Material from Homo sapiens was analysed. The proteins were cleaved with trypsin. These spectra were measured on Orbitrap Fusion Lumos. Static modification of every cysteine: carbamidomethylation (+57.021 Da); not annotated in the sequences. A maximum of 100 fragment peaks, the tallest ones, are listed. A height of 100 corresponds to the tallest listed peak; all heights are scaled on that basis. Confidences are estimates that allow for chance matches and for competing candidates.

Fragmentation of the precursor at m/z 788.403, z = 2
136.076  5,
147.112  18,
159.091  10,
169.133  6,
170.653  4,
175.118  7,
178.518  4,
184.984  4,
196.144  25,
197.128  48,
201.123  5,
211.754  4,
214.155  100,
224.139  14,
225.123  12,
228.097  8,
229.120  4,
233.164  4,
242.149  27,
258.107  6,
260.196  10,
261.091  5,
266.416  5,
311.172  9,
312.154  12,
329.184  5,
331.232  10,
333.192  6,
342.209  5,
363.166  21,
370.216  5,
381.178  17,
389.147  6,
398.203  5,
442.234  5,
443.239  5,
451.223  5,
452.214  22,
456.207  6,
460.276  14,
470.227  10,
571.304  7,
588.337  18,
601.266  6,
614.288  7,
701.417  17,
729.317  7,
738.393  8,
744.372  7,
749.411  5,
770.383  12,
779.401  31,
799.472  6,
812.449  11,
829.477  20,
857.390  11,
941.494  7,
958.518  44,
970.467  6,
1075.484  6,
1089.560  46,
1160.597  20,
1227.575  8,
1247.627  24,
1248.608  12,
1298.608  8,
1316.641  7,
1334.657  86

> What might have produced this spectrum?
QISSAMEQLQEALK
ID confidence: 99%

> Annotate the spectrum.
147.11 y1 | 201.12 IS internal | 214.16 a2 | 224.14 b2-18 | 225.12 b2-17 | 242.15 b2 | 258.11 EQ internal | 260.20 y2 | 261.09 ME internal | 311.17 b3-18 | 312.15 b3-17 | 329.18 b3 | 331.23 y3 | 389.15 MEQ internal | 398.20 b4-18 | 460.28 y4 | 470.23 b5-17 | 571.30 y5-17 | 588.34 y5 | 601.27 b6-17 | 701.42 y6 | 729.32 b7-18 | 779.40 precursor-18^2+ | 812.45 y7-17 | 829.48 y7 | 857.39 b8-18 | 941.49 y8-17 | 958.52 y8 | 970.47 b9-18 | 1089.56 y9 | 1160.60 y10 | 1227.58 b11-18 | 1247.63 y11 | 1298.61 b12-18 | 1334.66 y12